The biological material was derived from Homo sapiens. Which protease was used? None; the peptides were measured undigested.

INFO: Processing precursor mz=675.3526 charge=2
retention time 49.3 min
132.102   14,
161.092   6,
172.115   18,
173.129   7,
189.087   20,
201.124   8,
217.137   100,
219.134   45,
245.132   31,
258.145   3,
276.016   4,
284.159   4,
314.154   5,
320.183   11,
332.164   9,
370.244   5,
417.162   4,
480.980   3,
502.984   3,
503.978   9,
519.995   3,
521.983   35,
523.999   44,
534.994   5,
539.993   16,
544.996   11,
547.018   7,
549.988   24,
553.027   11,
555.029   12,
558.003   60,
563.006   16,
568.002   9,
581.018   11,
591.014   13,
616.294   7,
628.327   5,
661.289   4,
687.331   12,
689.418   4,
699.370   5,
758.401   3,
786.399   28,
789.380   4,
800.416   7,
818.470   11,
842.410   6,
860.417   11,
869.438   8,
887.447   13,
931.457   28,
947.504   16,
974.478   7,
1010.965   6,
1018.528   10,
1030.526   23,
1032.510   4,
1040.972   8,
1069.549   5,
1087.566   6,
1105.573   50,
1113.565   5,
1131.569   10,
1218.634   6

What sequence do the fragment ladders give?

The precursor ion (m/z 675.3526, charge 2+) has a neutral mass of 1348.691 Da.

y ions, from the C-terminus, starting at water plus a proton (19.018):
y1 132.102: +113.084 = L/I
y2 219.134: +87.032 = S
y3 320.183: +101.049 = T
y 689.418: +369.235 = a gap, left open
y 818.470: +129.052 = E
y 947.504: +129.034 = E
y 1105.573: +158.069 = a gap consistent with A + S, or G + T
Last y -> MH+ (whole peptide): 244.12 = a gap consistent with F + P, or L/I + M

b ladder as read from the N-terminus, with a proton (1.007) as the base:
b2 245.132: +244.125 = a gap consistent with F + P, or L/I + M
b3 332.164: +87.032 = S
b 661.289: +329.125 = a gap, left open
b 789.380: +128.091 = K
b 860.417: +71.037 = A
b 931.457: +71.040 = A
b 1030.526: +99.069 = V
b 1131.569: +101.043 = T
From the end of the b ladder to the whole peptide (MH+, less water): 200.12 = a gap consistent with L/I + S, or T + V

From b 332.164, y 947.504 and the neutral mass: 71.04 = A

These singly charged ions give only part of the sequence: {244.125}SAEEKAAVTSL. L stands for leucine or isoleucine, which have the same mass.

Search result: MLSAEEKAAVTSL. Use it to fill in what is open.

244.125: ML, 244.125 by calculation
Whole peptide: calculated 1348.691 Da, measured 1348.691.

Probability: 0.99
Fragment ions:
132.10  y1
219.13  y2
320.18  y3
689.42  y7
818.47  y8
947.50  y9
1105.57  y11
245.13  b2
332.16  b3
661.29  b6
789.38  b7
860.42  b8
931.46  b9
1030.53  b10
1131.57  b11
201.12  y2-H2O
1087.57  y11-H2O
314.15  b3-H2O
842.41  b8-H2O
1113.57  b11-H2O
217.14  a2
161.09  TS-CO internal
189.09  TS internal
258.15  EK internal
370.24  KAAV internal
417.16  SAEE internal